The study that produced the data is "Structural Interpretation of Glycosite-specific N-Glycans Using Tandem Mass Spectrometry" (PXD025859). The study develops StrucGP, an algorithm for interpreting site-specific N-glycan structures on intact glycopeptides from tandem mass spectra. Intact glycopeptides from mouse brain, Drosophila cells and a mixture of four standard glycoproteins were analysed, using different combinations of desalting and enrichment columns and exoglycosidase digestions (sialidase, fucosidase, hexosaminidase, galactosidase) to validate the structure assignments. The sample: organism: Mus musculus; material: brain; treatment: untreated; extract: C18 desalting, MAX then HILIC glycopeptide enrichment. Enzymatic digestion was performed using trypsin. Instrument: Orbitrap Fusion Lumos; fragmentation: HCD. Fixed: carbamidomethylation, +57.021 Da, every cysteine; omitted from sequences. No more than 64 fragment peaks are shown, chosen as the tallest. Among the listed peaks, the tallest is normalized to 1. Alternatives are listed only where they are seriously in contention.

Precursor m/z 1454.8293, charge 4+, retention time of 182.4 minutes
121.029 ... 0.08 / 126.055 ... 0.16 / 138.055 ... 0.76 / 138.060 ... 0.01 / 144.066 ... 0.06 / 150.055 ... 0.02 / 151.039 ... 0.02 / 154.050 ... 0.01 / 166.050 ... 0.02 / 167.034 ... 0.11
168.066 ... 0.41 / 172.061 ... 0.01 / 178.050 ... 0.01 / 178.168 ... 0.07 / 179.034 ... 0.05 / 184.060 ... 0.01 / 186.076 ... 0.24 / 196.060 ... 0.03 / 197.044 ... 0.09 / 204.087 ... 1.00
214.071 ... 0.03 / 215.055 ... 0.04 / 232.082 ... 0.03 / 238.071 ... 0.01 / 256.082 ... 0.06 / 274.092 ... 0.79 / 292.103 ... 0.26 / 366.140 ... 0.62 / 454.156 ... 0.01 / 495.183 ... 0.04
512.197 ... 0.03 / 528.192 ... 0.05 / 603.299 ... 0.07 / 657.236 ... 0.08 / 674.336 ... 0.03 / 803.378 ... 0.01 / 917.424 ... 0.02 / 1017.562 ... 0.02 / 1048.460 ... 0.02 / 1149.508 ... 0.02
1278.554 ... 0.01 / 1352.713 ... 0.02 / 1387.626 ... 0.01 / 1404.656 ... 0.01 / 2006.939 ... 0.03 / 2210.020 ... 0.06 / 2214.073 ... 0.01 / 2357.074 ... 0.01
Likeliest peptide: AVISMLNETMNEAPEETK carrying about 3809 Da of N-glycan of unsettled composition [probable]
Assignments: 603.299 y5, 674.336 y6 +A, 803.378 y7 +E, 917.424 y8 +N, 1048.460 y9 +M, 1149.508 y10 +T, 1278.554 y11 +E, 1404.656 b13, 1387.626 b13-NH3, 138.055 ox HexNAc fragment, 144.066 ox HexNAc fragment, 168.066 ox HexNAc-2H2O, 186.076 ox HexNAc-H2O, 204.087 ox HexNAc, 274.092 ox NeuAc-H2O, 292.103 ox NeuAc, 366.140 ox HexHexNAc, 512.197 ox HexHexNAcFuc, 528.192 ox Hex2HexNAc, 657.236 ox HexHexNAcNeuAc, 2006.939 Y0, 2210.020 Y1